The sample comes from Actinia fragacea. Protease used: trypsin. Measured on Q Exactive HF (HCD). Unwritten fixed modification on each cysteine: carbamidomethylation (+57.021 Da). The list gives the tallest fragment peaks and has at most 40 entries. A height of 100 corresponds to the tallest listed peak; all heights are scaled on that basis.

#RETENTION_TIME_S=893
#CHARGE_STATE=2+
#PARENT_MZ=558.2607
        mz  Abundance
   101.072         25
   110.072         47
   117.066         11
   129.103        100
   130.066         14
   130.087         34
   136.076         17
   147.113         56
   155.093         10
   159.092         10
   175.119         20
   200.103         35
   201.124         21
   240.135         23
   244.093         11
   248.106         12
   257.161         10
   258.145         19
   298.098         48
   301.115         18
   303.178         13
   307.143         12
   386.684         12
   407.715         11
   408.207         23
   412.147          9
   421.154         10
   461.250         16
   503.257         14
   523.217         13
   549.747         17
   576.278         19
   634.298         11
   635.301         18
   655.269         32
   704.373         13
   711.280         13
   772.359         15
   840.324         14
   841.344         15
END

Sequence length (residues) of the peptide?
The peptide is 9 residues long.

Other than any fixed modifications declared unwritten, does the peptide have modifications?
Yes, list cyclisation to pyroglutamate on the N-terminus.

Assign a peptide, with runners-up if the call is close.
[-17.0265]-QGDQKDWQK
Chance of being right: 0.99

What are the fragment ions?
147.113 [y1], 461.250 [y3], 576.278 [y4], 704.373 [y5], 412.147 [b4], 655.269 [b6], 841.344 [b7], 129.103 [y1-H2O], 130.087 [y1-NH3], 257.161 [y2-H2O], 258.145 [y2-NH3], 407.715 [y6-H2O++], 408.207 [y6-NH3++], 523.217 [b5-NH3], 549.747 [p-NH3++], 301.115 [int. GDQ], 101.072 [imm(Q)], 159.092 [imm(W)]

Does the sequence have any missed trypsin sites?
Total missed: 1 (after K5).

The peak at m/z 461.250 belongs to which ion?
m/z 461.250 is labelled y3, which refers to the last 3 residues (WQK), charge 1+.